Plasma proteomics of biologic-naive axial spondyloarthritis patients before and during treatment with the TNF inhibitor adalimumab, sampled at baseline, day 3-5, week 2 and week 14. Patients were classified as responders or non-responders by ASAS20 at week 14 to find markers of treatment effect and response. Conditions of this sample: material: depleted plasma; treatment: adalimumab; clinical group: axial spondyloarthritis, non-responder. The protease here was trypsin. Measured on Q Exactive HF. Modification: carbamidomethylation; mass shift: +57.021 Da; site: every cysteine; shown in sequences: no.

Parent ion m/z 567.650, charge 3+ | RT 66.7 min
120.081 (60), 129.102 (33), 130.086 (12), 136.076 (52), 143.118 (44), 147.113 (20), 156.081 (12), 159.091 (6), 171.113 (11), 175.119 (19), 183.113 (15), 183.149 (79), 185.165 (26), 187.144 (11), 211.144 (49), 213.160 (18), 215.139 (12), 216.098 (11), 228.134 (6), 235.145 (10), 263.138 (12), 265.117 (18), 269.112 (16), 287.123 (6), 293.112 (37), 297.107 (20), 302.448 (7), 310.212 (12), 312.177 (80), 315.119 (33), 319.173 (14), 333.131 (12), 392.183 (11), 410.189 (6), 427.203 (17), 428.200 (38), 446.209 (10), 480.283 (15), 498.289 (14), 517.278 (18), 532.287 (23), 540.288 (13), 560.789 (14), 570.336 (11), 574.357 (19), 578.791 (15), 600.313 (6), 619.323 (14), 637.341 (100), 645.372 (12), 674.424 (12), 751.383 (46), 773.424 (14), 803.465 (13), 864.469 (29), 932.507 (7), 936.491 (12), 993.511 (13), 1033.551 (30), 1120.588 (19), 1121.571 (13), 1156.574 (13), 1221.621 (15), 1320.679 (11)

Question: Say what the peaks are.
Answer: 147.11 = y1+ +K, 532.29 = y4+ +HFT, 645.37 = y5+ +I, 773.42 = y6+ +Q, 936.49 = y7+ +Y, 1033.55 = y8+ +P, 517.28 = y8++, 1120.59 = y9+ +S, 560.79 = y9++, 1221.62 = y10+ +T, 1320.68 = y11+ +V, 171.11 = b2+ +GI, 129.10 = y1-H2O+, 130.09 = y1-NH3+, 143.12 = a2+, 310.21 = internal-PIV, 498.29 = internal-PIVTS, 120.08 = imm F, 136.08 = imm Y

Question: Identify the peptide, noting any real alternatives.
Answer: GIPIVTSPYQIHFTK, probability 0.99

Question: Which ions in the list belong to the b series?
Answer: b2.

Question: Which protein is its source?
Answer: Complement C3 (C3, P01024), residues 345 to 359; the same sequence is also encoded elsewhere (other genes: 1).

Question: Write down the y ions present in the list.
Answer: y1, y4, y5, y6, y7, y8, y9, y10 and y11.

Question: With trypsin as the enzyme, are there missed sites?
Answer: None were missed.